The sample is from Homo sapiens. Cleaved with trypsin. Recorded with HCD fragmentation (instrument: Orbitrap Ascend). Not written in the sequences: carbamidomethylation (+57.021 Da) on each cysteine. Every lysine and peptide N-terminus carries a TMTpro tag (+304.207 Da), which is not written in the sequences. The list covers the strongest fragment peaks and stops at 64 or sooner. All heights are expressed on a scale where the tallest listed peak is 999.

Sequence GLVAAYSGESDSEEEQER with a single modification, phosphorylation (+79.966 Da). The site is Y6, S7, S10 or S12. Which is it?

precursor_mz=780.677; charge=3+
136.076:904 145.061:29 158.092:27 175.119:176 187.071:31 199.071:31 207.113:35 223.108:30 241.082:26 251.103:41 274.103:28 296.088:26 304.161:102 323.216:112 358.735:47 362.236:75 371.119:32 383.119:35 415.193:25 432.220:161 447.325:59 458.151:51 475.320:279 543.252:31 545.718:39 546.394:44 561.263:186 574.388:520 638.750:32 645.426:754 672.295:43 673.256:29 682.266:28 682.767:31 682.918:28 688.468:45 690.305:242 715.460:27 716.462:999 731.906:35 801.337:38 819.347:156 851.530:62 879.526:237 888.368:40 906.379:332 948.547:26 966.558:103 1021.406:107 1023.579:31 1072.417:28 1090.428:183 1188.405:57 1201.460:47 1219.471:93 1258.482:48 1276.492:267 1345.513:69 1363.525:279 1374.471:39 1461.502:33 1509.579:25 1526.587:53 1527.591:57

S10 is the site: GLVAAYSGES(+79.97)DSEEEQER. Putting the modification on S10 matches y_7 at 906.379 and y_8 at 1021.406; putting it on S12 does not. There is a fit between b_7 at 966.558, y_9 at 1188.405 and y_11 at 1374.471 and S10, and none between b_7 at 966.558, y_9 at 1188.405 and y_11 at 1374.471 and S7. Placement on S10 fits b_6 at 879.526, b_7 at 966.558 and y_9 at 1188.405; placement on Y6 does not.

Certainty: 0.99
Identified fragments:
m/z 136.08: Imm-Y
m/z 145.06: internal SG
m/z 158.09: y_1-NH3
m/z 175.12: y_1
m/z 187.07: internal GE
m/z 223.11: internal YS-CO
m/z 251.10: internal YS
m/z 274.10: internal SGE
m/z 304.16: y_2
m/z 362.24: b_1
m/z 415.19: y_3-NH3
m/z 432.22: y_3
m/z 447.33: a_2
m/z 475.32: b_2
m/z 543.25: y_4-H2O
m/z 545.72: y_9-H3PO4++
m/z 546.39: a_3
m/z 561.26: y_4
m/z 574.39: b_3
m/z 638.75: y_11-H3PO4++
m/z 645.43: b_4
m/z 672.30: y_5-H2O
m/z 682.27: y_12-H3PO4++
m/z 682.77: y_12-H3PO4++ isotope
m/z 688.47: a_5
m/z 690.31: y_5
m/z 716.46: b_5
m/z 801.34: y_6-H2O
m/z 819.35: y_6
m/z 851.53: a_6
m/z 879.53: b_6
m/z 888.37: y_7-H2O
m/z 906.38: y_7
m/z 948.55: b_7-H2O
m/z 966.56: b_7
m/z 1021.41: y_8
m/z 1023.58: b_8
m/z 1090.43: y_9-H3PO4
m/z 1188.41: y_9
m/z 1219.47: y_10-H3PO4
m/z 1276.49: y_11-H3PO4
m/z 1363.53: y_12-H3PO4
m/z 1374.47: y_11
m/z 1461.50: y_12
m/z 1526.59: y_13-H3PO4
m/z 1527.59: y_13-H3PO4 isotope